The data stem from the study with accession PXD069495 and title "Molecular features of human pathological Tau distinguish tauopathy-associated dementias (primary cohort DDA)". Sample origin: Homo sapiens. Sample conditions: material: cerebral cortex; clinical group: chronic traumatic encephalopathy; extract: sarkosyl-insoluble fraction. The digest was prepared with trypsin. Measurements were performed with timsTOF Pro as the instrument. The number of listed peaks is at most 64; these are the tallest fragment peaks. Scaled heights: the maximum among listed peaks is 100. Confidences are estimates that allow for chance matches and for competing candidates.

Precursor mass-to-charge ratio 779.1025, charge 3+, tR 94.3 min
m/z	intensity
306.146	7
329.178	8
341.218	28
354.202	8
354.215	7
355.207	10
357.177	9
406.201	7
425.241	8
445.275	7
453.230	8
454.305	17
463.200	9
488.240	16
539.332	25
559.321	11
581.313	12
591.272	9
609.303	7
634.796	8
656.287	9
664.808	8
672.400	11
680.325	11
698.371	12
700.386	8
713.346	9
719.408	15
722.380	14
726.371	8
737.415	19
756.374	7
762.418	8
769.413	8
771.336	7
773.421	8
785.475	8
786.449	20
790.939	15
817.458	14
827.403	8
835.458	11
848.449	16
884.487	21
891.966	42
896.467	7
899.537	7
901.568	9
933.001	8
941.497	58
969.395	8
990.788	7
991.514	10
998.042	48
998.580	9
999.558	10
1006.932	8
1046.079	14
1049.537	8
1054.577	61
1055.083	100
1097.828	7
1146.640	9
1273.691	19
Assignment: NILLVSDGHLQDESLTLQLVK
Assignment confidence: high
Mods: none
Elemental formula: C103H175N27O34
Monoisotopic mass: 2334.2795 Da
Mass error: +2.7 ppm
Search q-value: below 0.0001
Source protein: Protein mono-ADP-ribosyltransferase PARP4 (PARP4, Q9UKK3)
Position in protein: 971-991
Organism: Homo sapiens
Peak assignments: 341.218: b3 | 357.177: LQD internal | 454.305: b4 | 737.415: b7-18 | 762.418: y13^2+ | 773.421: precursor-17^3+ | 790.939: y14^2+ | 848.449: y15^2+ | 891.966: y16^2+ | 901.568: y8 | 933.001: y17-17^2+ | 941.497: y17^2+ | 998.042: y18^2+ | 1046.079: y19-17^2+ | 1054.577: y19^2+ | 1055.083: y19^2+ iso1 | 1273.691: y11